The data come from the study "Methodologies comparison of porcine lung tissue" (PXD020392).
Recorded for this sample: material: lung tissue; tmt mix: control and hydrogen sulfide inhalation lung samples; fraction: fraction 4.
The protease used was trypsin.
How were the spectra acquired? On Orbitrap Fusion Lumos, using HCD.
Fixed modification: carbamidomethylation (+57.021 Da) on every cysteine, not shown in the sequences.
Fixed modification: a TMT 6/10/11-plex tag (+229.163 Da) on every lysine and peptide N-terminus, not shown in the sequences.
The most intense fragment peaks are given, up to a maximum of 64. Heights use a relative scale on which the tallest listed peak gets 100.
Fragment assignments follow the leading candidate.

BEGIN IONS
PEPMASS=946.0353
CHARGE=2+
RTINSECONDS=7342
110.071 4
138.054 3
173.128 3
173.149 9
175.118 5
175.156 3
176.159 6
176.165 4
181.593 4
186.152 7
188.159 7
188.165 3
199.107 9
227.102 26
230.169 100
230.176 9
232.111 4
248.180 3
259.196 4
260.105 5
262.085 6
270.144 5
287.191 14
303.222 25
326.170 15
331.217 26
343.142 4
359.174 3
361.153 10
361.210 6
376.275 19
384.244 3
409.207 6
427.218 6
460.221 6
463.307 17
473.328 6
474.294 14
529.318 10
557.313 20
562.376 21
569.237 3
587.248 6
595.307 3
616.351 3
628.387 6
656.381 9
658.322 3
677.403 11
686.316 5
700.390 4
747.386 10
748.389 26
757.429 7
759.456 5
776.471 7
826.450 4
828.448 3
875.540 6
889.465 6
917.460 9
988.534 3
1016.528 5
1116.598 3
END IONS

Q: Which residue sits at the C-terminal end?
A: K (lysine).

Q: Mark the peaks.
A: cleaved tag 230.169, a1 303.222, PEV internal 326.170, b1 331.217, VTC-H2O internal 343.142, CVV internal 359.174, VTC internal 361.153, y1 376.275, PEVT internal 427.218, VTCV internal 460.221, y2 463.307, a3 529.318, b3 557.313, y3 562.376, PEVTC internal 587.248, a4 628.387, b4 656.381, y4 677.403, PEVTCV internal 686.316, b5 757.429, y5 776.471, y6 875.540, a6 889.465, b6 917.460, a7 988.534, b7 1016.528

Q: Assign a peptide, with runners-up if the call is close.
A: TPEVTCVVVDVSK (0.99)